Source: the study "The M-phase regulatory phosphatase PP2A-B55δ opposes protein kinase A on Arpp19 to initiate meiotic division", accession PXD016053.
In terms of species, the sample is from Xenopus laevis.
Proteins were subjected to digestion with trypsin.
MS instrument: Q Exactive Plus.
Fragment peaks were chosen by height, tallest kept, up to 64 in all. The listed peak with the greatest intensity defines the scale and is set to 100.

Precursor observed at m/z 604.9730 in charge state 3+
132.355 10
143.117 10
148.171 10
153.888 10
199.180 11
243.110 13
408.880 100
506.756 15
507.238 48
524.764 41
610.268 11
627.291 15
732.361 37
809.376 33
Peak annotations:
  732.361 y_7
  243.110 b_2
  627.291 b_6
  610.268 b_6-NH3
Interpretation: QNPALCVQNIQNNASAK (60%)